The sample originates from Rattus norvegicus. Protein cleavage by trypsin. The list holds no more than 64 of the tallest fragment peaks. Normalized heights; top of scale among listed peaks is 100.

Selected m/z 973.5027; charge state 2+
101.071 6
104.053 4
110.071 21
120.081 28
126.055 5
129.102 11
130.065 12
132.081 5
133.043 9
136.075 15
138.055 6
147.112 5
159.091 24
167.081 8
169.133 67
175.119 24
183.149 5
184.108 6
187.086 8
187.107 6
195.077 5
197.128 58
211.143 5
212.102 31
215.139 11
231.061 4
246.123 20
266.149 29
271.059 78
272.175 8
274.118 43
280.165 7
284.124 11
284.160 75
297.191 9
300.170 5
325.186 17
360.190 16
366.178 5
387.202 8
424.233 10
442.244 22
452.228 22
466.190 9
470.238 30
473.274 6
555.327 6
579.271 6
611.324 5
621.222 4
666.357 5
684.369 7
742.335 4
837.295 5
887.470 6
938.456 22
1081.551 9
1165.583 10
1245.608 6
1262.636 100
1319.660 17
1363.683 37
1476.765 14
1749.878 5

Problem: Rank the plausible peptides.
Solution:
- PVSWITPGGLPVYIMC(cam)R: 99%

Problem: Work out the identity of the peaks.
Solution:
| m/z | ion |
|---|---|
| 175.119 | y1 |
| 466.190 | y3 |
| 579.271 | y4 |
| 742.335 | y5 |
| 938.456 | y7 |
| 1165.583 | y10 |
| 1262.636 | y11 |
| 1363.683 | y12 |
| 1476.765 | y13 |
| 1749.878 | y15 |
| 197.128 | b2 |
| 284.160 | b3 |
| 470.238 | b4 |
| 684.369 | b6 |
| 1245.608 | y11-NH3 |
| 266.149 | b3-H2O |
| 452.228 | b4-H2O |
| 666.357 | b6-H2O |
| 169.133 | a2 |
| 442.244 | a4 |
| 183.149 | internal LP-CO |
| 187.107 | internal VS |
| 211.143 | internal LP |
| 212.102 | internal PGG |
| 215.139 | internal IT |
| 246.123 | internal SW-CO |
| 272.175 | internal WI-CO |
| 274.118 | internal SW |
| 300.170 | internal WI |
| 325.186 | internal PGGL |
| 360.190 | internal PVY |
| 387.202 | internal SWI |
| 473.274 | internal LPVY |
| 104.053 | imm M |
| 133.043 | imm C(cam) |
| 136.075 | imm Y |
| 159.091 | imm W |